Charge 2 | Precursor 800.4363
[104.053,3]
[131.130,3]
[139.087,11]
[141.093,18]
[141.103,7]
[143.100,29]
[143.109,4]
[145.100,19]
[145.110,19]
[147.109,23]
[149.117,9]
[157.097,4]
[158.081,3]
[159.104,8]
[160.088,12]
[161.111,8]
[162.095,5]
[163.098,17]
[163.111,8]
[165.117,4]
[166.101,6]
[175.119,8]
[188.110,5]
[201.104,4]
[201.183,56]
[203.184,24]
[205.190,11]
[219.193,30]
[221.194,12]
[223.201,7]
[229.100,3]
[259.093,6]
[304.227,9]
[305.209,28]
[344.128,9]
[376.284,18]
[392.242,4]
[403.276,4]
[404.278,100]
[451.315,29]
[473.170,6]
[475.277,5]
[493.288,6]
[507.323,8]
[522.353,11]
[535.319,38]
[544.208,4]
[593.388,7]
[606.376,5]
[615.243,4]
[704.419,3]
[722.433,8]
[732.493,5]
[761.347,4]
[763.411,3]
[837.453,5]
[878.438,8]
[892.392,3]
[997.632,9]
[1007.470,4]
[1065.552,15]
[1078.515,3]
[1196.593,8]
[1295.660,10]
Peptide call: [iTRAQ8plex]-VMPMDEAAK[iTRAQ8plex]
Assignment confidence: almost certain, 99%
Modified residues: an iTRAQ 8-plex tag on the N-terminus and an iTRAQ 8-plex tag on K9
Molecular formula: C55[13C]14H118N16[15N]2O20S2
Matched intensity: 42%
Cleavages seen: 7 of 8
From protein: Adenosylhomocysteinase (ahcY, B0JWW0)
Location: 260-268
Neutral mass: 1598.858 Da
Fragment matches:
451.315,y1
522.353,y2
593.388,y3
722.433,y4
837.453,y5
1065.552,y7
1196.593,y8
404.278,b1
535.319,b2
763.411,b4
878.438,b5
1007.470,b6
1078.515,b7
704.419,y4-H2O
376.284,a1
507.323,a2
344.128,int(PMD)
473.170,int(PMDE)
544.208,int(PMDEA)
615.243,int(PMDEAA)
104.053,Imm-M
305.209,cleaved tag

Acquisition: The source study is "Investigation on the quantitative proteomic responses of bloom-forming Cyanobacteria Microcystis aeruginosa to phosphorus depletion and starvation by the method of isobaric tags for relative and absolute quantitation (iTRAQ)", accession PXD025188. The sample is from Microcystis aeruginosa. Recorded for this sample: strain: FACHB-905; material: cells; medium: BG-11 with varied phosphorus; time: 7 days; mixed conditions: phosphorus 5.4 mg/L (2 replicates), 0.054 mg/L (3 replicates), 0 mg/L (3 replicates); fraction: SCX fraction 5. Enzymatic digestion was performed using trypsin. Peptides were fragmented with HCD and the spectra were recorded on Q Exactive HF.